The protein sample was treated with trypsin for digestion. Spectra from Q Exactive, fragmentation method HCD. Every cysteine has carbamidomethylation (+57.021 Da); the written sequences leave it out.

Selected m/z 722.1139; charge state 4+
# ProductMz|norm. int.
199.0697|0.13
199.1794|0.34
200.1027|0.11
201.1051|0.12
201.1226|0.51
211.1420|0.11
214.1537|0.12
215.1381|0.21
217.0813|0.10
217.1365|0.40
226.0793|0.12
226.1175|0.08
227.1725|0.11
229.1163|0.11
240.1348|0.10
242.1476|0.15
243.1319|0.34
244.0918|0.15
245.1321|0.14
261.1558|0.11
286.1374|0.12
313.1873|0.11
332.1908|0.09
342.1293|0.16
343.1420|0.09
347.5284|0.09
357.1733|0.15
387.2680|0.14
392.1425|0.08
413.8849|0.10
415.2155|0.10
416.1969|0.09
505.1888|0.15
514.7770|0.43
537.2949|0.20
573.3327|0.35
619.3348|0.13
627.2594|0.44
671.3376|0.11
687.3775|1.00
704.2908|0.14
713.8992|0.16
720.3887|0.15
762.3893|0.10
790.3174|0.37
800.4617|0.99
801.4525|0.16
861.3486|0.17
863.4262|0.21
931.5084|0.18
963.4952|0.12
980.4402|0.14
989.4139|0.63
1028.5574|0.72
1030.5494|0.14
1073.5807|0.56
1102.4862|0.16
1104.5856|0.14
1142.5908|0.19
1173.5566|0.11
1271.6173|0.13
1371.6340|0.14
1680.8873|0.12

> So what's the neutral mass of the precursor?
2884.426 Da, which is the difference m/z − 1.00728 multiplied by 4.

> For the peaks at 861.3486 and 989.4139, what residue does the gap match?
Measured gap 128.0653 versus residue mass 128.0586: a match to glutamine (Q).

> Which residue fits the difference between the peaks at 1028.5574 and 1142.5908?
Spacing 114.0334 -> asparagine (N), residue mass 114.0429.

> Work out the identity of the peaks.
{"387.2680": "y3 +VIR", "573.3327": "y5 +GE", "687.3775": "y6 +N", "800.4617": "y7 +L", "931.5084": "y8 +M", "1028.5574": "y9 +P", "514.7770": "y9^2", "1142.5908": "y10 +N", "1271.6173": "y11 +E", "286.1374": "b3 +LGD", "627.2594": "b6 +PDE", "790.3174": "b7 +Y", "861.3486": "b8 +A", "989.4139": "b9 +Q", "1102.4862": "b10 +L", "1173.5566": "b11 +A", "199.1794": "int II-28", "200.1027": "int AQ", "201.1226": "int SI", "214.1537": "int QL-28", "215.1381": "int IE-28", "217.1365": "int ML-28", "226.0793": "int EN-18", "227.1725": "int II", "229.1163": "int EV", "242.1476": "int QL", "243.1319": "int IE", "244.0918": "int EN", "245.1321": "int ML", "313.1873": "int AQL", "342.1293": "int PDE", "343.1420": "int NPM", "357.1733": "int IEN", "505.1888": "int PDEY"}

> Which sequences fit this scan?
LGDPDEYAQLAQSIIENPMLNGEVIR [0.99]